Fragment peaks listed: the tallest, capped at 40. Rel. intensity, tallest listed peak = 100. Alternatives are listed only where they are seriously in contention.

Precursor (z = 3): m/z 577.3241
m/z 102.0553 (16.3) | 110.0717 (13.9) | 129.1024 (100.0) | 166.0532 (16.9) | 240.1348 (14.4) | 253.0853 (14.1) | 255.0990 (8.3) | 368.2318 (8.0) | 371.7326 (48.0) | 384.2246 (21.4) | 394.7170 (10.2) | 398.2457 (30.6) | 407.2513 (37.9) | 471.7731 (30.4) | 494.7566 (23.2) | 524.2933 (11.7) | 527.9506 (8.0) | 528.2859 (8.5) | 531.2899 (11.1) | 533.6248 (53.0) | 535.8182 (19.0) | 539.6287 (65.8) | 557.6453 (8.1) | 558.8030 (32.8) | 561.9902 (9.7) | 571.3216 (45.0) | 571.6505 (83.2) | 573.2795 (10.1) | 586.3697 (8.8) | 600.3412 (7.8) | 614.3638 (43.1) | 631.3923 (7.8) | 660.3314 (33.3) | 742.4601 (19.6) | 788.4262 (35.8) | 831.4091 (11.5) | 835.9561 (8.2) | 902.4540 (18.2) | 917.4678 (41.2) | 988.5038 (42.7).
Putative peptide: RSKLEKAEKERNEL
Estimated confidence: fairly high
Other contenders: none found
Molecular formula: C72H128N24O25 | Error: +1.3 ppm | Intensity explained: 61% | Species: Homo sapiens | Precursor neutral mass: 1728.950 Da | Order not fixed by the main ion series: R1-E5, R11-L14
Fragment matches: 102.0553: imm E, 371.7326: b6^2+, 394.7170: y6^2+, 398.2457: b7-18^2+, 407.2513: b7^2+, 471.7731: b8^2+, 494.7566: y8^2+, 528.2859: internal-KERN, 531.2899: y4, 535.8182: b9^2+, 558.8030: y9^2+, 571.3216: p-18^3+, 571.6505: p-17^3+, 586.3697: a5, 600.3412: b10^2+, 614.3638: b5, 660.3314: y5, 742.4601: b6, 788.4262: y6, 917.4678: y7, 988.5038: y8

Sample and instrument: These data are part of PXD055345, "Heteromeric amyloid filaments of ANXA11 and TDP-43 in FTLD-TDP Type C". This one is from Homo sapiens. Sample details: material: prefrontal cortex, sarkosyl-insoluble filament extract; clinical group: FTLD-TDP type C; extract: sarkosyl-insoluble, chymotrypsin digest; fraction: 1. Enzymatic digestion was performed using chymotrypsin. How were the spectra acquired? On Q Exactive Plus, using HCD.